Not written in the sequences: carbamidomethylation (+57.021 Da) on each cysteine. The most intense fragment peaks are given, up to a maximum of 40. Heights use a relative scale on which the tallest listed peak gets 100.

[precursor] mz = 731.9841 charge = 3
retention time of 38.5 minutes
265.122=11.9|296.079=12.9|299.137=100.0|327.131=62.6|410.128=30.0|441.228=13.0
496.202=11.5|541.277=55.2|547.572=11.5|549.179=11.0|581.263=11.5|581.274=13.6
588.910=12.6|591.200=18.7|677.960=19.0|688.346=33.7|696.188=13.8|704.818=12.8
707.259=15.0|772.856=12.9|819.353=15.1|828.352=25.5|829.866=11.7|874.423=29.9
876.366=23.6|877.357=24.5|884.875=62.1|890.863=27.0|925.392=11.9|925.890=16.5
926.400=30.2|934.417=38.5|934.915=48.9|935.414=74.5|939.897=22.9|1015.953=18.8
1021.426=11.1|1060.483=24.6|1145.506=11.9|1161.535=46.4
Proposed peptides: {"YYVNNDTYTGEWFTHQR": "99%"}
Mods: none
Elemental formula: C100H132N26O31
Precursor mass error: -11.3 ppm
Matched intensity: 65%
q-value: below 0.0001
Specificity: one end was not made by the enzyme
Residues the ladder does not order: N4-Y8, G10-E11, T14-R17
Fragment annotation:
299.137  a2
935.414  y15^2 13C2
327.131  b2
884.875  y14^2
541.277  y4
934.915  y15^2 13C
1161.535  y9
934.417  y15^2
688.346  y5
874.423  y6
1060.483  y8
876.366  y14-NH3^2
1015.953  y16^2
925.890  y15-NH3^2
819.353  y13-NH3^2
581.274  y9^2
704.818  y11-NH3^2
925.392  y15-H2O^2

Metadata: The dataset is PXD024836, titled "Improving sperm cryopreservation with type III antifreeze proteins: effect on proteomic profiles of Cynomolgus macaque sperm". The sample: organism: Macaca fascicularis; material: sperm. Protein digestion was performed with trypsin. Acquired on timsTOF Pro.